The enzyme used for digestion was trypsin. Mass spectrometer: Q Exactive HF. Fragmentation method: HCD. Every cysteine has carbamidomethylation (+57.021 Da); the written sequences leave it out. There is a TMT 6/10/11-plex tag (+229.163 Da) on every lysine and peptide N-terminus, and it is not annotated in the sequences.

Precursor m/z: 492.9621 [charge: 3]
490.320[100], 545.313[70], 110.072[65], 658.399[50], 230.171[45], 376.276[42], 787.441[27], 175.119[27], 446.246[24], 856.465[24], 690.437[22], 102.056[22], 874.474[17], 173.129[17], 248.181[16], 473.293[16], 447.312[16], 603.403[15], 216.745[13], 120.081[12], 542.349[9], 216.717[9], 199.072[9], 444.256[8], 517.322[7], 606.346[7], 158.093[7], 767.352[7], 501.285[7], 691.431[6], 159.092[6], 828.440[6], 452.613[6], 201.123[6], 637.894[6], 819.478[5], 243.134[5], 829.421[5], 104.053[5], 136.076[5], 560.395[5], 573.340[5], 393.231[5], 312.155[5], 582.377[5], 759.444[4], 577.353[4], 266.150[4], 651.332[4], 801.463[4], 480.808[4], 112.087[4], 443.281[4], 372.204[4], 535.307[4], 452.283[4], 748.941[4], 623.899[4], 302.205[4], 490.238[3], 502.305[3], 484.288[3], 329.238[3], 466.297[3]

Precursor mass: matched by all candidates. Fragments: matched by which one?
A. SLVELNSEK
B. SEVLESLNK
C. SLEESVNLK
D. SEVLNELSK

The peptide is SEVLESLNK (B).

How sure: high
Peak identities:
Imm-E 102.056
internal SL-CO 173.129
internal SL 201.123
intact tag 230.171
internal LE 243.134
y_3++ 302.205
y_1 376.276
b_2 446.246
y_2-NH3 473.293
y_2 490.320
a_3 517.322
b_3 545.313
y_3 603.403
b_4 658.399
y_4 690.437
a_5 759.444
b_5 787.441
y_5-H2O 801.463
y_5 819.478
b_6-H2O 856.465
b_6 874.474